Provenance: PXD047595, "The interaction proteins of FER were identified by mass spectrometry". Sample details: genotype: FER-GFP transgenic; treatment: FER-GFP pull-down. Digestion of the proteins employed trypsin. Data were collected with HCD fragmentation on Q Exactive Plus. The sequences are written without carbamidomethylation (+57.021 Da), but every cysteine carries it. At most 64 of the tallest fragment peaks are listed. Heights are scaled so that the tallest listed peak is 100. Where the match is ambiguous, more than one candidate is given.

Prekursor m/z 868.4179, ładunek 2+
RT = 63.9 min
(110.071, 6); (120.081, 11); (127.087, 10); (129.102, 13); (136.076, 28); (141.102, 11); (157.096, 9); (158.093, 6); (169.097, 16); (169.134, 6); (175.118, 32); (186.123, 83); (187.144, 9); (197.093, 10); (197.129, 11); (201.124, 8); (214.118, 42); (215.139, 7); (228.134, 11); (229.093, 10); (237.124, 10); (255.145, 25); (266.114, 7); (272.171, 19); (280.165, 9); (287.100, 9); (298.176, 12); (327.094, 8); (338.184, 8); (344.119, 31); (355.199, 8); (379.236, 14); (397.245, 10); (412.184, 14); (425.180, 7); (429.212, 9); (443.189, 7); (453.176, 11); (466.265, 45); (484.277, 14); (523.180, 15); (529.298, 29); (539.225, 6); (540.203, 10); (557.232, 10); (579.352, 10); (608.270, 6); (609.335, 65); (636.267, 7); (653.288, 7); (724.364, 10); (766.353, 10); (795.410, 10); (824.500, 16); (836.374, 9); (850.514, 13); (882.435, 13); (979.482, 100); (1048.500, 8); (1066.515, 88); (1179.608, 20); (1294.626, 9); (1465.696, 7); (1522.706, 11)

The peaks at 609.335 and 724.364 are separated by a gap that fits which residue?
Gap of 115.029 observed, consistent with residue mass 115.027 for aspartate (D).

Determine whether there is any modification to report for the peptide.
No reportable modification.

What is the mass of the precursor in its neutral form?
1734.821 Da, where the mass equals 2 times (m/z − 1.00728).

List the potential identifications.
  NVGGNDISPSADTGLYR: high

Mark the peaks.
979.482 y9, 1066.515 y10, 186.123 a2, 609.335 y5, 214.118 b2, 175.118 y1, 344.119 GGND internal, 136.076 immonium Y, 1179.608 y11, 129.102 VG-CO internal, 882.435 y8, 298.176 ISP internal, 1522.706 y15, 557.232 b6, 197.093 b2-NH3, 540.203 b6-NH3, 724.364 y6, 795.410 y7, 229.093 GGN internal, 157.096 VG internal, 1294.626 y12, 287.100 GND internal, 836.374 b9-H2O, 280.165 ISP-H2O internal, 338.184 y2, 201.124 IS internal, 1048.500 y10-H2O, 653.288 b7-NH3, 425.180 b5-NH3, 1465.696 y14, 539.225 b6-H2O, 158.093 y1-NH3

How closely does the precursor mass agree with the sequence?
Calculated m/z 868.4159 implies an error of +2.3 ppm.